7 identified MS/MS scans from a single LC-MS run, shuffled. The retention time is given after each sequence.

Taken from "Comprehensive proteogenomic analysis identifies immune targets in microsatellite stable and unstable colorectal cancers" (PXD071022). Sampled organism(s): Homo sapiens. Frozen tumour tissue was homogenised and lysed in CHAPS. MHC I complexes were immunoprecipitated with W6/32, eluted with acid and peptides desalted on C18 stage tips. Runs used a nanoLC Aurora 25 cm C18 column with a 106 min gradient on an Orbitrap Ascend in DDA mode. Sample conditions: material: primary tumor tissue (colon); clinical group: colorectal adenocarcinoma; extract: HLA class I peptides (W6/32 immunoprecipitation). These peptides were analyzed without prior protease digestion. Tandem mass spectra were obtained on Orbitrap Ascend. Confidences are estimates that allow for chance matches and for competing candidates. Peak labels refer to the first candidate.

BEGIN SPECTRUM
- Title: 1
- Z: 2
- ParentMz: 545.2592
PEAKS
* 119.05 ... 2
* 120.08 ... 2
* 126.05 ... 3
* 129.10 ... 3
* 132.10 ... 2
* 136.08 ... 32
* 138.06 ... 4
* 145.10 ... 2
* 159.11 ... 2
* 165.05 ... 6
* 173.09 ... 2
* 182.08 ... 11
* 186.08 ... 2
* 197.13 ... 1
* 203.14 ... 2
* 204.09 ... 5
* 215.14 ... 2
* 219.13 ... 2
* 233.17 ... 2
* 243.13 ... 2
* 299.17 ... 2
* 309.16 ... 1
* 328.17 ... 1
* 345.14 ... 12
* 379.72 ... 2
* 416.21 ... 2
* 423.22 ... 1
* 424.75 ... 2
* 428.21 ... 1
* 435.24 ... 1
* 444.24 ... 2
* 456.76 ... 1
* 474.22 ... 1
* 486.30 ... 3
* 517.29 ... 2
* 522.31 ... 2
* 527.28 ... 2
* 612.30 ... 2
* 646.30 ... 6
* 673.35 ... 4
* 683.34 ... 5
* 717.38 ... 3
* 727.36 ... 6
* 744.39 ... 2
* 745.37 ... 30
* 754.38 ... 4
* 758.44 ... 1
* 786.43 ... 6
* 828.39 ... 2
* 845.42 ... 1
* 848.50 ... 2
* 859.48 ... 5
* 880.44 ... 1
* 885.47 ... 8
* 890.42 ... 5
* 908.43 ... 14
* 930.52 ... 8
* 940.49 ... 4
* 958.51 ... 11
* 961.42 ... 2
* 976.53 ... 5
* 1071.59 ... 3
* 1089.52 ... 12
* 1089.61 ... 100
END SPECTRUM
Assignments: [(182.08, "y(1)"), (345.14, "y(2)"), (961.42, "y(8)"), (474.22, "b(4)"), (646.30, "b(6)"), (745.37, "b(7)"), (908.43, "b(8)"), (727.36, "b(7)-H2O"), (890.42, "b(8)-H2O"), (717.38, "a(7)"), (880.44, "a(8)"), (1089.52, "parent"), (136.08, "imm. Y")]
Proposed peptide: KTEDTAVYY (confidence 99%)
tR = 43.1 min

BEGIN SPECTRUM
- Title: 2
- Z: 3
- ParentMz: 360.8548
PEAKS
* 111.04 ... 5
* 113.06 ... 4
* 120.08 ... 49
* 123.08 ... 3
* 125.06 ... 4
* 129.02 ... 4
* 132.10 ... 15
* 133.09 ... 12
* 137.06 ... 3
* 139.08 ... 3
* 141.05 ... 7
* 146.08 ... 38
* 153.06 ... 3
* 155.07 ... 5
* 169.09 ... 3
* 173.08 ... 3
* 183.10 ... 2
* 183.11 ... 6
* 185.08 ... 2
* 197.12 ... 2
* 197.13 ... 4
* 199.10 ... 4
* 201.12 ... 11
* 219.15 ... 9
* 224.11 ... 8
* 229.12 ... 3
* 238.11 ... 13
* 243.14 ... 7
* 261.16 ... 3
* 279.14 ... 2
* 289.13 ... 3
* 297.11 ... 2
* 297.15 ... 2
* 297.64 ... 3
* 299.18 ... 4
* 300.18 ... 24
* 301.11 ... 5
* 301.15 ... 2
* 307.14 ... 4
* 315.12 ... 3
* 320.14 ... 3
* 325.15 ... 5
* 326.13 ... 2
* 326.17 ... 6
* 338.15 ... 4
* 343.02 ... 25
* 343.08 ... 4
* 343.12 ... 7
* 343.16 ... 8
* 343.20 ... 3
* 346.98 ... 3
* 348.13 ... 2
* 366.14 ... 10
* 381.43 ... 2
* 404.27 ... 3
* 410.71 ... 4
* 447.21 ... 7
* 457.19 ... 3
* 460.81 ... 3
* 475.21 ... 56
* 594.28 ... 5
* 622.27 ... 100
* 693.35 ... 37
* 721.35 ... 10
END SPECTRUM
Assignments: [(132.10, "y(1)"), (338.15, "b(3)"), (475.21, "b(4)"), (238.11, "b(4)^2+"), (622.27, "b(5)"), (721.35, "b(6)"), (410.71, "b(7)^2+"), (243.14, "y(2)-H2O"), (320.14, "b(3)-H2O"), (457.19, "b(4)-H2O"), (447.21, "a(4)"), (594.28, "a(5)"), (693.35, "a(6)"), (201.12, "VE-CO internal"), (229.12, "VE internal"), (120.08, "imm. F")]
Proposed peptide: HEAHFVVEL (confidence 99%)
tR = 73.8 min

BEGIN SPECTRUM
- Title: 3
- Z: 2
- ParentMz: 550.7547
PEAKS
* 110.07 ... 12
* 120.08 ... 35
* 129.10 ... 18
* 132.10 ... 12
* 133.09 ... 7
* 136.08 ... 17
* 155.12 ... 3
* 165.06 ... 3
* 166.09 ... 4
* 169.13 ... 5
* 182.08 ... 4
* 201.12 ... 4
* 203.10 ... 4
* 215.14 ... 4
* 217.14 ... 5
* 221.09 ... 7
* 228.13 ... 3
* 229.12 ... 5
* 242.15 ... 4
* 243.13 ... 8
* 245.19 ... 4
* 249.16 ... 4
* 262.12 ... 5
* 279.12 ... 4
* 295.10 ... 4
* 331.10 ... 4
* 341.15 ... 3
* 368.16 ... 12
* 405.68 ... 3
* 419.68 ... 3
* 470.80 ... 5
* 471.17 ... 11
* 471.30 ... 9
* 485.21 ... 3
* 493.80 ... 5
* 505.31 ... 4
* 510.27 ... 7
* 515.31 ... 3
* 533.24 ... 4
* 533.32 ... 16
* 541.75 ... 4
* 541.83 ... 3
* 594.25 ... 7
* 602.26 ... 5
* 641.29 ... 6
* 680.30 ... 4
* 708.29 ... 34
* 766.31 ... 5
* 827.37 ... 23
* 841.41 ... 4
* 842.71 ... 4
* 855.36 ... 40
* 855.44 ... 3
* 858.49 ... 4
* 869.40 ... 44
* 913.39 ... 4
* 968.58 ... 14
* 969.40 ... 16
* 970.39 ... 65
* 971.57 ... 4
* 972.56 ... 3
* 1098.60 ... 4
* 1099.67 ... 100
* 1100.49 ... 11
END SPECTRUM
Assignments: [(132.10, "y(1)"), (368.16, "b(3)"), (594.25, "b(5)"), (708.29, "b(6)"), (855.36, "b(7)"), (969.40, "b(8)"), (485.21, "b(8)^2+"), (228.13, "y(2)-H2O"), (229.12, "y(2)-NH3"), (203.10, "a(2)"), (680.30, "a(6)"), (827.37, "a(7)"), (541.75, "parent-H2O^2+"), (341.15, "PEN internal"), (602.26, "PENFN internal"), (110.07, "imm. H"), (120.08, "imm. F")]
Proposed peptide: TEHPENFNL (confidence 99%)
tR = 60.2 min

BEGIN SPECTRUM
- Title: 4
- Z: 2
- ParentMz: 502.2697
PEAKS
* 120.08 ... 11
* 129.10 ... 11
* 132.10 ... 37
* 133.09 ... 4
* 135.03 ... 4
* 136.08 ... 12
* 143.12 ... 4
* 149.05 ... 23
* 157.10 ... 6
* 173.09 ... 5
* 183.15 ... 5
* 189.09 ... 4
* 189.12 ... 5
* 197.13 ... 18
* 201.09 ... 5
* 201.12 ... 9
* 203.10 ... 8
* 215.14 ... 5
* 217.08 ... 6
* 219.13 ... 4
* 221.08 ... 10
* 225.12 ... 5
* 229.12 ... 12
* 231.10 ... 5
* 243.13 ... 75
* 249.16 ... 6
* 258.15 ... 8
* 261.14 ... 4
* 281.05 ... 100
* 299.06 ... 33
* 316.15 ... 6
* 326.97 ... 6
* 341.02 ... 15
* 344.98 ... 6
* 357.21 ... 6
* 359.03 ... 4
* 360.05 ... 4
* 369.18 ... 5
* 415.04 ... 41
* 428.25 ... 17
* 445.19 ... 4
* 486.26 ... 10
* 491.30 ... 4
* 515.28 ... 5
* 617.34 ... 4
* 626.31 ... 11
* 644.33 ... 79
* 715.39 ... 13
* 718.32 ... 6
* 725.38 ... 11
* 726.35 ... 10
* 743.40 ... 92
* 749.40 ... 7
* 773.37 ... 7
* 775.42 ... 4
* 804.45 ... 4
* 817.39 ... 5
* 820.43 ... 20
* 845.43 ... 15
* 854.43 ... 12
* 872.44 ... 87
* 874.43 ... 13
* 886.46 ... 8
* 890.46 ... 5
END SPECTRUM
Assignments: [(132.10, "y(1)"), (261.14, "y(2)"), (258.15, "b(2)"), (428.25, "b(4)"), (515.28, "b(5)"), (644.33, "b(6)"), (743.40, "b(7)"), (872.44, "b(8)"), (243.13, "y(2)-H2O"), (626.31, "b(6)-H2O"), (725.38, "b(7)-H2O"), (854.43, "b(8)-H2O"), (173.09, "EA-CO internal"), (189.09, "SE-CO internal"), (201.09, "EA internal"), (201.12, "EV-CO internal"), (217.08, "SE internal"), (229.12, "EV internal"), (316.15, "VSE internal"), (445.19, "SEVE internal")]
Proposed peptide: KEAVSEVEL (confidence 99%)
tR = 54.4 min

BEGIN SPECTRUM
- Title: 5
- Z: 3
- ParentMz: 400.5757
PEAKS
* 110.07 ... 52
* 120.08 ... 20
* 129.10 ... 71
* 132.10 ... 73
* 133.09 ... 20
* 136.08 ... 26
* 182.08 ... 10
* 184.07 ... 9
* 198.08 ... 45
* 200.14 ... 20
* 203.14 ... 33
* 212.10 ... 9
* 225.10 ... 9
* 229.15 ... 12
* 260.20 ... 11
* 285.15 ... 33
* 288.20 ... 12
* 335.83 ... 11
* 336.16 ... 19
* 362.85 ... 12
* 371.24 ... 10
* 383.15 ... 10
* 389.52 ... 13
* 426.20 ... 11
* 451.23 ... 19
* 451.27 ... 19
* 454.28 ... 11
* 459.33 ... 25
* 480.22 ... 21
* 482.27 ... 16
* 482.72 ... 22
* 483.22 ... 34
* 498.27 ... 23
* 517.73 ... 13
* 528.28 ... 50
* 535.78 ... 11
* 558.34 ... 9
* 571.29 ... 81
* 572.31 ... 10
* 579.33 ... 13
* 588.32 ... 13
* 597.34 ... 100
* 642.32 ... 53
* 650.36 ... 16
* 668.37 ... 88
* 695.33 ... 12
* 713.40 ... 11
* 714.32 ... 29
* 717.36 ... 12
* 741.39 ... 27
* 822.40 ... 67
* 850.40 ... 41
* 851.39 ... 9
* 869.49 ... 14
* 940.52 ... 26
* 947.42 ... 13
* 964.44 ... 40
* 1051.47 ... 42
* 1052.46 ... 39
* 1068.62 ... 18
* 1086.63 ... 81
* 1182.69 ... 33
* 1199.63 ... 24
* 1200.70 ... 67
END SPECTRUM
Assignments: [(132.10, "y(1)"), (260.20, "y(2)"), (459.33, "y(4)"), (528.28, "b(4)"), (642.32, "b(5)"), (741.39, "b(6)"), (869.49, "b(7)"), (940.52, "b(8)"), (1068.62, "b(9)"), (371.24, "a(3)"), (713.40, "a(6)")]
Proposed peptide: RELENVKAKL (confidence 99%)
tR = 37.1 min

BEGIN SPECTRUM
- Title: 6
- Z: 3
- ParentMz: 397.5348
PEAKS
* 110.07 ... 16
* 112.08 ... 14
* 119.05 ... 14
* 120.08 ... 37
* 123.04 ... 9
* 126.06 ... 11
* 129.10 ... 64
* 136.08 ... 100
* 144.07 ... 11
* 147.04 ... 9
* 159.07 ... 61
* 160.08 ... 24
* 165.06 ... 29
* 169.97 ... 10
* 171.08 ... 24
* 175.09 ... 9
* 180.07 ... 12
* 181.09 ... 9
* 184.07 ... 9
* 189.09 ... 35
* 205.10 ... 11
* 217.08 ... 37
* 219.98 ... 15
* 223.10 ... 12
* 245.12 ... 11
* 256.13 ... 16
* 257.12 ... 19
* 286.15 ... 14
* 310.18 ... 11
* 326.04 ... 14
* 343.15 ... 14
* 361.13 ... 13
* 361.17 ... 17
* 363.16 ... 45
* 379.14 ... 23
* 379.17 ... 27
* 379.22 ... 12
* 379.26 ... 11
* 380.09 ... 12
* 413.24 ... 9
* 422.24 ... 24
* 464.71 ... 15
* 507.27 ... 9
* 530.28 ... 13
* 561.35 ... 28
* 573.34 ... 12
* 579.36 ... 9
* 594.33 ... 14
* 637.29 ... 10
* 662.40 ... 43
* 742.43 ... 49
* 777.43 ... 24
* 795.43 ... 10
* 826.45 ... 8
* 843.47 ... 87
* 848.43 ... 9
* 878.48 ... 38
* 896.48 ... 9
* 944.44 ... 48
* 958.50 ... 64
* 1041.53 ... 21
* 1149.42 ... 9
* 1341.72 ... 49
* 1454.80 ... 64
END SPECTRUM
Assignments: [(310.18, "y(2)"), (579.36, "y(4)"), (742.43, "y(5)"), (843.47, "y(6)"), (422.24, "y(6)^2+"), (958.50, "y(7)"), (530.28, "y(8)^2+"), (561.35, "y(4)-H2O"), (826.45, "y(6)-NH3"), (413.24, "y(6)-H2O^2+"), (1041.53, "y(8)-H2O"), (205.10, "a(2)"), (136.08, "imm. Y")]
Proposed peptide: MTDTYRLKY (confidence 99%)
tR = 52.7 min

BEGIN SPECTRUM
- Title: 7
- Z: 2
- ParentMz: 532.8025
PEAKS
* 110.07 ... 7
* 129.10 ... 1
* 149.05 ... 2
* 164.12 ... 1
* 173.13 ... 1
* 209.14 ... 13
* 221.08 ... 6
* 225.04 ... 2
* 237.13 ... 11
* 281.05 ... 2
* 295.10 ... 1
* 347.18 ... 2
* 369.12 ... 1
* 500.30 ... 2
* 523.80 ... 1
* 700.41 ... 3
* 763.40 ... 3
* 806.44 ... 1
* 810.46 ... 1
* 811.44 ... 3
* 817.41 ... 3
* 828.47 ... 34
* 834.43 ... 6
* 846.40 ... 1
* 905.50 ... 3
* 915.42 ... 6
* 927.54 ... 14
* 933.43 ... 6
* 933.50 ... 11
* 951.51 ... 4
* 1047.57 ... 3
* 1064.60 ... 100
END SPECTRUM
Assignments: [(700.41, "y(6)"), (828.47, "y(7)"), (927.54, "y(8)"), (237.13, "b(2)"), (763.40, "b(6)"), (834.43, "b(7)"), (933.50, "b(8)"), (811.44, "y(7)-NH3"), (347.18, "b(3)-H2O"), (817.41, "b(7)-NH3"), (209.14, "a(2)"), (806.44, "a(7)"), (905.50, "a(8)"), (523.80, "parent-H2O^2+"), (1064.60, "parent"), (110.07, "imm. H")]
Proposed peptide: HVQQNRAVL (confidence 99%)
tR = 24.6 min